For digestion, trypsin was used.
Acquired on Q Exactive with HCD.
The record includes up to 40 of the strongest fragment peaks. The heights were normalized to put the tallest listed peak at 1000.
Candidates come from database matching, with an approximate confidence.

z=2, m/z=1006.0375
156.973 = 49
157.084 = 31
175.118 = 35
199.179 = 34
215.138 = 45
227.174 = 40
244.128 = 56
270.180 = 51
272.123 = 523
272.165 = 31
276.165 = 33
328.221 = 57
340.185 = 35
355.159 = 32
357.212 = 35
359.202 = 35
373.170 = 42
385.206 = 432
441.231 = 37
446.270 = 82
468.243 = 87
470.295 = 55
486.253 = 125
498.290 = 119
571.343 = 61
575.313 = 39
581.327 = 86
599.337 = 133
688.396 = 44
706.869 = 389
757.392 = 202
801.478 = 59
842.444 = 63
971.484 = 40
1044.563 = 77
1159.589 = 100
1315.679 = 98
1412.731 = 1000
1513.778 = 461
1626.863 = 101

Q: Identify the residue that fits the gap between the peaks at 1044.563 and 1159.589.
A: That is a gap of 115.026, so it matches aspartate (D) (residue mass 115.027).

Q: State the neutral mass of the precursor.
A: The neutral mass is 2010.060 Da, from (m/z − 1.00728) × 2.

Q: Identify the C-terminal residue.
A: The residue is arginine (R).

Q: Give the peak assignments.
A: 175.12 (y1) | 276.17 (y2) | 446.27 (y4) | 575.31 (y5) | 688.40 (y6) | 801.48 (y7) | 1044.56 (y9) | 1159.59 (y10) | 1315.68 (y12) | 1412.73 (y13) | 706.87 (y13(2+)) | 1513.78 (y14) | 757.39 (y14(2+)) | 1626.86 (y15) | 272.12 (b3) | 385.21 (b4) | 498.29 (b5) | 599.34 (b6) | 581.33 (b6-18) | 244.13 (a3) | 357.21 (a4) | 470.30 (a5) | 571.34 (a6) | 199.18 (internal LI-28) | 215.14 (internal IT) | 227.17 (internal LI) | 270.18 (internal GVL) | 328.22 (internal LIT)

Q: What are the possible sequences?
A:
1. DGVLITPGVDQDILEGITR	firm, 99%

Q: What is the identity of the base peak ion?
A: The peak at m/z 1412.731 belongs to y13, i.e. the last 13 residues (PGVDQDILEGITR), charge 1+.

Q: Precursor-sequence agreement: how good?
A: Using the theoretical m/z of 1006.0389, one obtains an error of -1.4 ppm.